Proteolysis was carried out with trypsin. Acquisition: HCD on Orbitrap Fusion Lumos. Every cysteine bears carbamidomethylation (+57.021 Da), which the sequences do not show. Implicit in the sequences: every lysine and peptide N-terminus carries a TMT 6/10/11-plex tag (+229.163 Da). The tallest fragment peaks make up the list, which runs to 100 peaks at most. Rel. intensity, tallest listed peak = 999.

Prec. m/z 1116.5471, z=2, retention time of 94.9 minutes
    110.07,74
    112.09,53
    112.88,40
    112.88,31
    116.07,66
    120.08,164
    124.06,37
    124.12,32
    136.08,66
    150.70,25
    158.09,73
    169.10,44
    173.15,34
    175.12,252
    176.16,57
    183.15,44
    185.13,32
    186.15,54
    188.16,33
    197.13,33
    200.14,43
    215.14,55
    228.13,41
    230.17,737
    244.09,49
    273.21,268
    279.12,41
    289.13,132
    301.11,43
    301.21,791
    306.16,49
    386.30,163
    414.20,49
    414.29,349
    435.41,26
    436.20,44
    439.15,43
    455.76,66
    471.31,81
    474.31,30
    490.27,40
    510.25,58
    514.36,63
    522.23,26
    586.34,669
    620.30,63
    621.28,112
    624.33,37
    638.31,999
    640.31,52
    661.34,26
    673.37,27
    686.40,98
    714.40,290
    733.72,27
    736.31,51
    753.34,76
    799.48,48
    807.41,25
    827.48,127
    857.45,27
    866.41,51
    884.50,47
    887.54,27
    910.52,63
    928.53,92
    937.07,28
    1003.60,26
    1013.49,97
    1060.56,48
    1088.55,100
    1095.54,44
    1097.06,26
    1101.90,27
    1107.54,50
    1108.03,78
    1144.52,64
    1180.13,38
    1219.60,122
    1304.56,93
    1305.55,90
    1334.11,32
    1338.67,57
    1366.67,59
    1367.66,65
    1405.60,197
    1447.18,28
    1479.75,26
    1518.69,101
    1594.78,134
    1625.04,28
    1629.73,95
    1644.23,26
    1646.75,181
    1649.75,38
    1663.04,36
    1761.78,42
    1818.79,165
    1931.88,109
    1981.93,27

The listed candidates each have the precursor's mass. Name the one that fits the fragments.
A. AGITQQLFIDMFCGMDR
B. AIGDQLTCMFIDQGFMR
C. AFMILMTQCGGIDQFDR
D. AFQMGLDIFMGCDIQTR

B fits best.

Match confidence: very high
Assigned peaks:
112.09: imm R-NH3
120.08: imm F
158.09: y1-NH3
175.12: y1
197.13: int LT-H2O
215.14: int LT
230.17: tag ion
244.09: int DQ
273.21: a1
279.12: int MF
289.13: y2-NH3
301.11: int GDQ
301.21: b1
306.16: y2
386.30: a2
414.20: int IGDQ
414.29: b2
436.20: y3-NH3
439.15: int CMF
471.31: b3
510.25: y4
586.34: b4
621.28: y5-NH3
638.31: y5
686.40: a5
714.40: b5
736.31: y6-NH3
753.34: y6
799.48: a6
827.48: b6
866.41: y7
910.52: b7-H2O
928.53: b7
1013.49: y8
1060.56: a8
1088.55: b8
1107.54: precursor-H2O²⁺
1108.03: precursor-NH3²⁺
1144.52: y9
1219.60: b9
1304.56: y10
1305.55: y10+i
1338.67: a10
1366.67: b10
1367.66: b10+i
1405.60: y11
1479.75: b11
1518.69: y12
1594.78: b12
1629.73: y13-NH3
1646.75: y13
1761.78: y14
1818.79: y15
1931.88: y16